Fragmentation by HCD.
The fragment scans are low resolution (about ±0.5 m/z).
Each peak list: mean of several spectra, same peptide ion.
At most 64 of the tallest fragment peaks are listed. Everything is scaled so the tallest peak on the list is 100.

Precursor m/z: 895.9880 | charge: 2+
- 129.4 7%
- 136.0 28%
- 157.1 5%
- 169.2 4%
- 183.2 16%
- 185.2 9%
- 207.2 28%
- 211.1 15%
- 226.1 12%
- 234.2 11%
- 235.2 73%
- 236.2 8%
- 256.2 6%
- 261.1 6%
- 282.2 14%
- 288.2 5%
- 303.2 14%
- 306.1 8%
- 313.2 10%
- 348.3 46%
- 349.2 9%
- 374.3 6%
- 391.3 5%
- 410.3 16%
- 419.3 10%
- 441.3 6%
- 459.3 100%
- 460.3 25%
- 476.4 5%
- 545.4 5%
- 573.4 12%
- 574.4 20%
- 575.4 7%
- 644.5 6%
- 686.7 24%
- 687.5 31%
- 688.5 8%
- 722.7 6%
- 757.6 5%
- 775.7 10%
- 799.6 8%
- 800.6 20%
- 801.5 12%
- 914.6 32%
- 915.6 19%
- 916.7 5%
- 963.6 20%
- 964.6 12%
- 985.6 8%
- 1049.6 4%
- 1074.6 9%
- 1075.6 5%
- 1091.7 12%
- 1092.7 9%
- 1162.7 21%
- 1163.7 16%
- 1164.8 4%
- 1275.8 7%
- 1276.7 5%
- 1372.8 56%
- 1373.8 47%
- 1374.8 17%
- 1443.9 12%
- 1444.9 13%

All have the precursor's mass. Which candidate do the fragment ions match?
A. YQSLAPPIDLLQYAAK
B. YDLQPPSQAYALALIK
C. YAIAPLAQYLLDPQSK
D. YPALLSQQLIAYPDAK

Answer: C (YAIAPLAQYLLDPQSK). Matched b and y ions per candidate: 2 for A, 2 for B, 16 for C and 2 for D.

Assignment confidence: almost certain
Ion assignments: 459.3 (y(4)), 235.2 (b(2)), 1372.8 (y(12)), 1373.8 (y(12) isotope), 348.3 (b(3)), 687.5 (y(6)), 207.2 (a(2)), 460.3 (y(4) isotope), 1162.7 (y(10)), 574.4 (y(5)), 963.6 (y(8)), 800.6 (y(7)), 1163.7 (y(10) isotope), 1444.9 (y(13) isotope), 1091.7 (y(9)), 1443.9 (y(13)), 801.5 (y(7) isotope), 964.6 (y(8) isotope), 234.2 (y(2)), 419.3 (b(4)), 1074.6 (y(9)-NH3), 1092.7 (y(9) isotope), 688.5 (y(6) isotope), 1275.8 (y(11)), 575.4 (y(5) isotope), 722.7 (y(13)++), 441.3 (y(4)-H2O), 1075.6 (y(9)-NH3 isotope), 1276.7 (y(11) isotope), 391.3 (a(4))